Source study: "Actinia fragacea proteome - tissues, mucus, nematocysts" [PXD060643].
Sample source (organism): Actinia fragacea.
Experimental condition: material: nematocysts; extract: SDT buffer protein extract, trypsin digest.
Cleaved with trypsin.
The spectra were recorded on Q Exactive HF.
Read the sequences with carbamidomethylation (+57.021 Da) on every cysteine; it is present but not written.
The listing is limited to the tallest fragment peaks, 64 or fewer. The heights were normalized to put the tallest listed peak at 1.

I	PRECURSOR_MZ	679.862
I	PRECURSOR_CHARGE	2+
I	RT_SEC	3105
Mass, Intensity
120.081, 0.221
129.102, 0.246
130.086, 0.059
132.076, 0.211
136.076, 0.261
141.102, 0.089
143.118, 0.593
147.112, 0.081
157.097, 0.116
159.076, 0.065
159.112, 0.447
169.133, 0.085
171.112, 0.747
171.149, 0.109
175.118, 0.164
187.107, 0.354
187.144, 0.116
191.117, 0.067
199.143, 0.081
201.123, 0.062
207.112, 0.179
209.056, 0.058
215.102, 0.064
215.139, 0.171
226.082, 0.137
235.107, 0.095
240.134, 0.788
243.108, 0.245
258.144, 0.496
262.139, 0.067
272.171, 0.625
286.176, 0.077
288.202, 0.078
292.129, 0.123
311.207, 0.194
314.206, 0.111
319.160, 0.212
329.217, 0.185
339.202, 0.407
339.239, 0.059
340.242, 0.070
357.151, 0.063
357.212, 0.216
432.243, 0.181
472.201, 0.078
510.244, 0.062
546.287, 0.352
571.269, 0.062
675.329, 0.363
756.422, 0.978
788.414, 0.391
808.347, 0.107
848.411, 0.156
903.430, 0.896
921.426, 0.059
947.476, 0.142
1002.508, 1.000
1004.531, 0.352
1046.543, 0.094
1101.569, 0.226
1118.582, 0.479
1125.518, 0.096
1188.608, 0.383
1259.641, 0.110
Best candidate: VASVVDIENLGDK
How sure: very high
Calculated mass: 1357.7089 Da
Backbone bonds with an ion: 11 of 12
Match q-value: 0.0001
From protein: CDGSH iron-sulfur domain-containing protein 2 homologue (LOC116299254, A0A6P8IDT7)
Location: 113-125
Stretches of unproven order: V5-D6
Labelled peaks: y9 (1002.508); b3-H2O (240.134); b2 (171.112); a2 (143.118); b3 (258.144); internal-SV-CO (159.112); b4-H2O (339.202); y7 (788.414); y11 (1188.608); y6 (675.329); internal-SV (187.107); y5 (546.287); y1-H2O (129.102); y10 (1101.569); b4 (357.212); y3 (319.160); a4 (329.217); y4 (432.243); y12 (1259.641); internal-VV-CO (171.149); internal-VV (199.143); y1 (147.112); internal-DIEN (472.201); internal-SVV (286.176); y2 (262.139); internal-AS (159.076); internal-VD (215.102); y1-NH3 (130.086)